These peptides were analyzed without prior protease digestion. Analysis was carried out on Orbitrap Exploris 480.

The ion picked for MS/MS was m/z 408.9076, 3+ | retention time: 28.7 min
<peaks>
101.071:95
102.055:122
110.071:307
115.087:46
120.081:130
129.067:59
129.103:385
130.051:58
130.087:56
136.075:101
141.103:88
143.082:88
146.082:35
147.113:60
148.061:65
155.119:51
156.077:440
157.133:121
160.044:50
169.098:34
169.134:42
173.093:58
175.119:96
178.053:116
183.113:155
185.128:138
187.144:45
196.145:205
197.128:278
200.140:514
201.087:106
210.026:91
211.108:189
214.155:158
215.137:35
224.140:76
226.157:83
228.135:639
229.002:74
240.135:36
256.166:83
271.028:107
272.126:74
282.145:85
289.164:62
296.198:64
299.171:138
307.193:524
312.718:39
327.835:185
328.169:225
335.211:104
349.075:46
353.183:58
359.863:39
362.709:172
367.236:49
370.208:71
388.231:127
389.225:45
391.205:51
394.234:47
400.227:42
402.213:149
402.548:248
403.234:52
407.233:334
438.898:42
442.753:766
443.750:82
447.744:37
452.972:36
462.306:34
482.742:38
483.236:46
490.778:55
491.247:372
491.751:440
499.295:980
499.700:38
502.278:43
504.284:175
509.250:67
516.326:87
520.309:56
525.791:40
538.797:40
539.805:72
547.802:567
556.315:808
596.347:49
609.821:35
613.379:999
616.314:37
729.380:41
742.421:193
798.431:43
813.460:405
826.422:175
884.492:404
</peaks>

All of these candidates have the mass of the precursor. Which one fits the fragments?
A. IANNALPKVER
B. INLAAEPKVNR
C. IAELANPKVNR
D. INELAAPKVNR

Selected: B, INLAAEPKVNR. Tally of matched b and y ions: 6 for A, 14 for B, 9 for C and 10 for D.

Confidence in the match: 99%
Fragment annotation: 175.119 (y1 +R), 289.164 (y2 +N), 388.231 (y3 +V), 516.326 (y4 +K), 613.379 (y5 +P), 307.193 (y5^2+), 742.421 (y6 +E), 813.460 (y7 +A), 407.233 (y7^2+), 884.492 (y8 +A), 442.753 (y8^2+), 499.295 (y9^2+ +L), 556.315 (y10^2+ +N), 228.135 (b2 +IN), 596.347 (y5-NH3), 362.709 (y6-H2O^2+), 490.778 (y9-NH3^2+), 547.802 (y10-NH3^2+), 211.108 (b2-NH3), 200.140 (a2), 403.234 (prec-NH3^3+), 115.087 (int. AA-CO), 143.082 (int. AA), 157.133 (int. LA-CO), 173.093 (int. AE-CO), 185.128 (int. LA), 201.087 (int. AE), 226.157 (int. PK), 256.166 (int. LAA), 272.126 (int. AAE), 299.171 (int. NLA), 370.208 (int. NLAA), 102.055 (immonium E)